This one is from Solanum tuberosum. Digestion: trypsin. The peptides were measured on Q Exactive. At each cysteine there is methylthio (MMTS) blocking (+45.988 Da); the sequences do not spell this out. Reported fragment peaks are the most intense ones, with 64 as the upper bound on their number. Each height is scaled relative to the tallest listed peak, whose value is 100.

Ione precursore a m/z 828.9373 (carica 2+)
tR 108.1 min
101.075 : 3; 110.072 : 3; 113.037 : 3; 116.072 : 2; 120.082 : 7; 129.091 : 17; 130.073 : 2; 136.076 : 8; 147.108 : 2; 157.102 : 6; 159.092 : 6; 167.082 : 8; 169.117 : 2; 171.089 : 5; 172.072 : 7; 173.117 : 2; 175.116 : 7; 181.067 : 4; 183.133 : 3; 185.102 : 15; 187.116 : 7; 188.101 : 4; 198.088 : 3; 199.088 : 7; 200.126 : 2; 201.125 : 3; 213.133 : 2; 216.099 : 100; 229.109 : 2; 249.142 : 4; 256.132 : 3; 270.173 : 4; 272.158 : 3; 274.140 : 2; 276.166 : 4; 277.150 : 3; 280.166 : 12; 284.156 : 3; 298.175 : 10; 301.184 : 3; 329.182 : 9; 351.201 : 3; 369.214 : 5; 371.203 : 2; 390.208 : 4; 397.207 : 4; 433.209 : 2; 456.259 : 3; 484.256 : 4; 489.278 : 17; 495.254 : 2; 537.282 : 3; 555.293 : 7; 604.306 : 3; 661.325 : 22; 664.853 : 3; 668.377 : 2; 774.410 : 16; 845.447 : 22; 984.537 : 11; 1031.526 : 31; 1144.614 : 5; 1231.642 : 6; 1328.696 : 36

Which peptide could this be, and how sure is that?
TNIPSIWAIGDVTNR
Estimated confidence: 99%

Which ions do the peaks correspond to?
{"175.116": "y1", "390.208": "y3", "489.278": "y4", "604.306": "y5", "661.325": "y6", "774.410": "y7", "845.447": "y8", "1031.526": "y9", "1144.614": "y10", "1231.642": "y11", "1328.696": "y12", "664.853": "y12 2+", "216.099": "b2", "329.182": "b3", "198.088": "b2-H2O", "495.254": "b5-H2O", "188.101": "a2", "301.184": "a3", "201.125": "internal SI", "280.166": "internal IPS-H2O", "298.175": "internal IPS", "484.256": "internal PSIW", "555.293": "internal PSIWA", "668.377": "internal PSIWAI", "159.092": "imm. W"}

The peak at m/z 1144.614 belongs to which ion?
The ion y10 accounts for m/z 1144.614: the last 10 residues (IWAIGDVTNR), charge 1+.

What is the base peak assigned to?
m/z 216.099 is due to b2, that is, the first 2 residues (TN), charge 1+.